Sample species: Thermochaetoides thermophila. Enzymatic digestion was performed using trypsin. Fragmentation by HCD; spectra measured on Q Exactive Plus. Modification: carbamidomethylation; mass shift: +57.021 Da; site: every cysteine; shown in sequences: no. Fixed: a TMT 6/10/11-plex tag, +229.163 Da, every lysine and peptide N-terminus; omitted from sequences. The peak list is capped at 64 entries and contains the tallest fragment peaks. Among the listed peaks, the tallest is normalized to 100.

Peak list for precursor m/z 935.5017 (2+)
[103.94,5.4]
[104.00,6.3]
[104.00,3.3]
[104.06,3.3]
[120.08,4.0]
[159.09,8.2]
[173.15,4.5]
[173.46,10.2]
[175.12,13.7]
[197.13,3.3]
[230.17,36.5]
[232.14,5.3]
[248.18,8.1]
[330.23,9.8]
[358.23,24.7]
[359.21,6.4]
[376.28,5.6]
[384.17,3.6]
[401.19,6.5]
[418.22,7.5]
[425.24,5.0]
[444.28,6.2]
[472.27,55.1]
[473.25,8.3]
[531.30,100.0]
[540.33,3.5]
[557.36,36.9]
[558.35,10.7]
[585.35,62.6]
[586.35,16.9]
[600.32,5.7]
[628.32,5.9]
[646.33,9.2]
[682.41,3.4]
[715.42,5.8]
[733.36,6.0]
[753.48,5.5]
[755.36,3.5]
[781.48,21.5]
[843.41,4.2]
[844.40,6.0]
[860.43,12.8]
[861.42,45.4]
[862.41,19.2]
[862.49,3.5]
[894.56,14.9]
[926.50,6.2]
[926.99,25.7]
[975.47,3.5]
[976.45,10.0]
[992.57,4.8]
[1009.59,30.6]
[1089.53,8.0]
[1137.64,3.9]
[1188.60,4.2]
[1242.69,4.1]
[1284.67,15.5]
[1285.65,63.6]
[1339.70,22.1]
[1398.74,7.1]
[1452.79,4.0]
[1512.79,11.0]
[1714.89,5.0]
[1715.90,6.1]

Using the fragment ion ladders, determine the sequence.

Since the precursor at m/z 935.5017 has charge 2+, its neutral mass is 1868.989 Da.

y series | from C-terminus | start H2O + H+ (19.018):
y1 175.12: +156.10 = R
y2 232.14: +57.02 = G
y3 418.22: +186.08 = W
y4 531.30: +113.08 = L/I
y5 646.33: +115.03 = possibly D
y6 733.36: +87.03 = S
y7 861.42: +128.06 = Q
y8 976.45: +115.03 = D
y9 1089.53: +113.08 = L/I
y10 1188.60: +99.07 = V
y11 1285.65: +97.05 = P
y12 1398.74: +113.09 = L/I
y13 1512.79: +114.05 = N
From the last y ion to the intact peptide (MH+): 357.21 = Q with the terminal +229.16

Stepping through the b ions from the N-terminus, beginning from a proton (1.007):
b1 358.23: +357.22 = Q with the terminal +229.16
b2 472.27: +114.04 = N
b3 585.35: +113.08 = L/I
b4 682.41: +97.06 = P
b5 781.48: +99.07 = V
b6 894.56: +113.08 = L/I
b7 1009.59: +115.03 = D
b8 1137.64: +128.05 = Q
b10 1339.70: +202.06 = possibly A + M, or D + S
b11 1452.79: +113.09 = L/I
Last b ion to whole peptide (MH+, less water): 399.20 = residues left unassigned

These singly charged ions give only part of the sequence: QNLPVLDQS[115.03]LWGR. Read L as L or I.

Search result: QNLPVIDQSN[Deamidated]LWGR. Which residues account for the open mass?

Gap 115.03 -> N[Deamidated] (115.027)
Peptide mass: 1868.995 Da (calculated).

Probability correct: 0.99
Fragment assignments:
- 531.30: y4
- 1285.65: y11
- 585.35: b3
- 472.27: b2
- 861.42: y7
- 557.36: a3
- 230.17: cleaved tag
- 1009.59: b7
- 926.99: p-NH3 2+
- 358.23: b1
- 1339.70: b10
- 781.48: b5
- 894.56: b6
- 175.12: y1
- 1512.79: y13
- 976.45: y8
- 330.23: a1
- 646.33: y5
- 159.09: immonium W
- 1089.53: y9
- 418.22: y3
- 1398.74: y12
- 401.19: y3-NH3
- 444.28: a2
- 926.50: p-H2O 2+
- 733.36: y6
- 844.40: y7-NH3
- 753.48: a5
- 232.14: y2
- 425.24: int PVID
- 992.57: b7-NH3
- 843.41: y7-H2O
- 1188.60: y10
- 1452.79: b11
- 1137.64: b8
- 682.41: b4
- 197.13: int PV